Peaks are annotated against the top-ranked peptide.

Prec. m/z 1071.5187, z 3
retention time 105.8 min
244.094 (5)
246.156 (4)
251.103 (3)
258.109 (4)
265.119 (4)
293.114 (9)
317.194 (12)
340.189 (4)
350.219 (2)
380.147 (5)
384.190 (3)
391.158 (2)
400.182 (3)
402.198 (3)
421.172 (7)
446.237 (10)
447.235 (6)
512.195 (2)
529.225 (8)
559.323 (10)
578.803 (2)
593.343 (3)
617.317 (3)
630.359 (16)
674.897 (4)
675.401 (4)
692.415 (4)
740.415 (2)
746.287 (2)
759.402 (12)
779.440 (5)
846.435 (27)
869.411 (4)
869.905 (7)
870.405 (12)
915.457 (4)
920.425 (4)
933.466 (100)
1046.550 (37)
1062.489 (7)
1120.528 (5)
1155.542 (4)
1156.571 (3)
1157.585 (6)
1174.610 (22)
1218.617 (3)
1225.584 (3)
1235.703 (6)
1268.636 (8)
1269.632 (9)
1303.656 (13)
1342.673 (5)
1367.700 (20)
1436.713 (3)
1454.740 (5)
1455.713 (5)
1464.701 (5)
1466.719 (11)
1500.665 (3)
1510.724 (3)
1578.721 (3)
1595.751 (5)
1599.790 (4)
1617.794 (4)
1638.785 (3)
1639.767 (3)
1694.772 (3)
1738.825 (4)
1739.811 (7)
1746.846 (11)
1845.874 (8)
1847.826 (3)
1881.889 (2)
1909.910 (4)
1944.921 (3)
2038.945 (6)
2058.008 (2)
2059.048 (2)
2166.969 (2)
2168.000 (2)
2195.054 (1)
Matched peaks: 246.16 = y_2 +AR, 317.19 = y_3 +A, 446.24 = y_4 +E, 559.32 = y_5 +L, 630.36 = y_6 +A, 759.40 = y_7 +E, 846.44 = y_8 +S, 933.47 = y_9 +S, 1046.55 = y_10 +I, 1174.61 = y_11 +Q, 1303.66 = y_12 +E, 1466.72 = y_13 +Y, 1595.75 = y_14 +E, 1845.87 = y_16 +SY, 1944.92 = y_17 +V, 2058.01 = y_18 +L, 2195.05 = y_19 +H, 1342.67 = y_24++, 400.18 = b_4, 529.23 = b_5 +E, 1155.54 = b_11, 1268.64 = b_12 +L, 1367.70 = b_13 +V, 1454.74 = b_14 +S, 1617.79 = b_15 +Y, 1746.85 = b_16 +E, 1909.91 = b_17 +Y, 2038.95 = b_18 +E, 915.46 = y_9-H2O, 1157.59 = y_11-NH3, 578.80 = y_11-H2O++, 1578.72 = y_14-NH3, 1455.71 = y_26-NH3++, 512.20 = b_5-NH3, 1436.71 = b_14-H2O, 1599.79 = b_15-H2O, 1510.72 = b_28-H2O++, 244.09 = int(NE), 251.10 = int(SY), 258.11 = int(EQ), 265.12 = int(YE-CO), 293.11 = int(YE), 350.22 = int(VHL), 380.15 = int(SYE), 421.17 = int(YEQ), 1269.63 = b_12 M+1
Leading candidate: ADVNEFSGVVHLVSYEYEQISSEALEAAR (confidence 0.99)
Modifications: none; Calculated mass: 3211.5310 Da; Mass error: +1.0 ppm; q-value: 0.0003; Protein match: 60S ribosomal protein L10, putative (PF3D7_1414300, Q8ILV2); Position in protein: 41-69

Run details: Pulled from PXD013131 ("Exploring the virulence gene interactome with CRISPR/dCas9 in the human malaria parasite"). Sampled organism(s): Plasmodium falciparum 3D7. The protease used was trypsin. Setup: Q Exactive HF-X, HCD.